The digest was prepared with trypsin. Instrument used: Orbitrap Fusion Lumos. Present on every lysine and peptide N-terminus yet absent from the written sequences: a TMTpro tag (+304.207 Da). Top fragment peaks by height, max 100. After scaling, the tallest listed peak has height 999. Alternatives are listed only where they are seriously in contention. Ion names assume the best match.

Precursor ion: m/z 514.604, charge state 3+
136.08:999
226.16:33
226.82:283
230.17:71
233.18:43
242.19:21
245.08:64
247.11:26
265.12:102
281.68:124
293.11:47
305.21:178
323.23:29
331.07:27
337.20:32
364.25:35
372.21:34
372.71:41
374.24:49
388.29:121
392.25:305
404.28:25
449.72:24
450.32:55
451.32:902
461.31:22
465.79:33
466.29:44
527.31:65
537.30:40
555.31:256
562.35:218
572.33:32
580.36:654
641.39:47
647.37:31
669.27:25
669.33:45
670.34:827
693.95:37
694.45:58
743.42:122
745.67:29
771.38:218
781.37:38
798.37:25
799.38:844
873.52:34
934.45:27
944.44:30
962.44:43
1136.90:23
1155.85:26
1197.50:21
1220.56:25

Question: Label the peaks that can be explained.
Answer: 136.08 immonium Y | 226.16 y1²⁺ | 245.08 internal-DE | 265.12 internal-EY-CO | 281.68 y2-H2O²⁺ | 293.11 internal-EY | 305.21 cleaved tag | 364.25 a1 | 372.21 y3²⁺ | 392.25 b1 | 451.32 y1 | 527.31 a2 | 537.30 b2-H2O | 555.31 b2 | 562.35 y2-H2O | 580.36 y2 | 670.34 b3 | 743.42 y3 | 771.38 a4 | 781.37 b4-H2O | 799.38 b4 | 934.45 a5 | 944.44 b5-H2O | 962.44 b5

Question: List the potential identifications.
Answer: SYDEYEK (confidence 0.99)

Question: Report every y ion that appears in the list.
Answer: y1, y2 and y3.

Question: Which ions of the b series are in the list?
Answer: b1, b2, b3, b4 and b5.

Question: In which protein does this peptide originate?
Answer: Putative lipoprotein (Bd0275, Q6MR26), residues 123 to 129.

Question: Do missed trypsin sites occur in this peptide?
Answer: None present.